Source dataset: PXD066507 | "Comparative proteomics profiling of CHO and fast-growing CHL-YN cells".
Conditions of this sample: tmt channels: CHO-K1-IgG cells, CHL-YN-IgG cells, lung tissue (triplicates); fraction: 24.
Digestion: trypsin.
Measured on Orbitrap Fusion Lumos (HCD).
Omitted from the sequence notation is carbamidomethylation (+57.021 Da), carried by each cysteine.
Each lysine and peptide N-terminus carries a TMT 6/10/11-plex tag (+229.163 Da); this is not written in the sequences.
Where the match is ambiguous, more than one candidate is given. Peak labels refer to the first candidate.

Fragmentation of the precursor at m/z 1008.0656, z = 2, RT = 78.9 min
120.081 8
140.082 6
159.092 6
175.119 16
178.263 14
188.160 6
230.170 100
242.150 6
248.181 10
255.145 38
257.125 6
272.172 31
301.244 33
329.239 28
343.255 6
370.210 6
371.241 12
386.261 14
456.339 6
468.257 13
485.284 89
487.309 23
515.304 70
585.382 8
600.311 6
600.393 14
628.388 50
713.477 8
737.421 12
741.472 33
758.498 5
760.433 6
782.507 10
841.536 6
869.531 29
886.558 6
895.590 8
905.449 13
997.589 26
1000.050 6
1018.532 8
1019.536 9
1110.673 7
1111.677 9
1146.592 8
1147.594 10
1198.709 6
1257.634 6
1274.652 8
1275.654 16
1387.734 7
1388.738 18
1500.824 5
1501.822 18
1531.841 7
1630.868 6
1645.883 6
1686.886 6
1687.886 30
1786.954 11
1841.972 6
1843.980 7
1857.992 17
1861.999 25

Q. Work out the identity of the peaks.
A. 120.081 Imm-F; 175.119 y1; 230.170 tag ion; 242.150 LQ internal; 255.145 y2-NH3; 257.125 QQ internal; 272.172 y2; 301.244 a1; 329.239 b1; 370.210 LQQ internal; 371.241 y3; 386.261 b2; 468.257 y4-NH3; 485.284 y4; 487.309 a3; 515.304 b3; 600.311 y5; 600.393 a4; 628.388 b4; 713.477 a5; 741.472 b5; 841.536 a6; 869.531 b6; 905.449 y8; 997.589 b7; 1018.532 y9; 1019.536 y9 iso1; 1110.673 b8; 1111.677 b8 iso1; 1146.592 y10; 1147.594 y10 iso1; 1257.634 y11-NH3; 1274.652 y11; 1387.734 y12; 1500.824 y13; 1686.886 y15

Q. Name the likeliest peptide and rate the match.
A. VGELLQQISAFDNVPR
Match probability: 0.99

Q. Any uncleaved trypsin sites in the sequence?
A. It has none.

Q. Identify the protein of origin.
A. Cell growth-regulating nucleolar protein (Lyar, G3GWE6), residues 94 to 109.